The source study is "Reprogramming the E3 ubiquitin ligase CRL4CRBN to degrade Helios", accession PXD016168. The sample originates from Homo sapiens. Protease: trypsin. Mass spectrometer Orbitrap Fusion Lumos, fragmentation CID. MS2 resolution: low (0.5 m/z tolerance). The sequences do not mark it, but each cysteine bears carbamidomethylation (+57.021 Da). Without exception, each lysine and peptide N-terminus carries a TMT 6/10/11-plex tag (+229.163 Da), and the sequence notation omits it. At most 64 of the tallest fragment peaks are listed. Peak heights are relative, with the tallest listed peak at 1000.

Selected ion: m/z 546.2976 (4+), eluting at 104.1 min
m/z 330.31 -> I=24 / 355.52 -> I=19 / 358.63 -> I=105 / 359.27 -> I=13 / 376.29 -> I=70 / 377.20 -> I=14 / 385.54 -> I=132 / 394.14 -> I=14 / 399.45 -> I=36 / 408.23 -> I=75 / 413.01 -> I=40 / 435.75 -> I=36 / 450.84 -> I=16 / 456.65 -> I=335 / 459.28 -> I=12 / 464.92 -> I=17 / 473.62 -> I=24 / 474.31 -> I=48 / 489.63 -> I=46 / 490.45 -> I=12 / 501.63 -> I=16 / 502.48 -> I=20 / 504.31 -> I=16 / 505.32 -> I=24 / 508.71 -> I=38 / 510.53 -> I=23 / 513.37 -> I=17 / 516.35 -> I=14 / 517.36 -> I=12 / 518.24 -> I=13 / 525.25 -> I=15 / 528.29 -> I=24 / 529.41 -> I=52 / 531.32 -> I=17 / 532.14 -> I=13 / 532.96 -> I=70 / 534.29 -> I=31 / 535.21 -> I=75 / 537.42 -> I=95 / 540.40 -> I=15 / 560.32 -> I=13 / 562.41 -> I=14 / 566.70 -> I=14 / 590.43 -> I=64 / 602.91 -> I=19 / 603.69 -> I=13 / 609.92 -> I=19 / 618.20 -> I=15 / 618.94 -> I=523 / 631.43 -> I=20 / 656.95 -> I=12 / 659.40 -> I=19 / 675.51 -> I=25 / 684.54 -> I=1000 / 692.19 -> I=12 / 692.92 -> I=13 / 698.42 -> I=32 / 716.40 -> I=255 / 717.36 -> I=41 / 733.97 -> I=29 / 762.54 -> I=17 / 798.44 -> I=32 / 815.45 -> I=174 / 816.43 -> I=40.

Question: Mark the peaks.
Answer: y1 = 376.29 | y8^2 = 590.43 | y9^2 = 618.94 | y10^2 = 684.54 | y10^3 = 456.65 | y11^2 = 733.97 | b2 = 474.31 | b5 = 716.40 | b5^2 = 358.63 | b6 = 815.45 | b5-H2O = 698.42 | b6-NH3 = 798.44 | y1 13C = 377.20 | b5 13C = 717.36 | b6 13C = 816.43

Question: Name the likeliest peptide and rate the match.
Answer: LMANGVMGDGHPLFHK 99%

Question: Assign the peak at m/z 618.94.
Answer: The peak at m/z 618.94 comes from y9^2, that is, the last 9 residues (GDGHPLFHK), charge 2+.

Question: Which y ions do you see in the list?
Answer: y1, y8, y9, y10 and y11.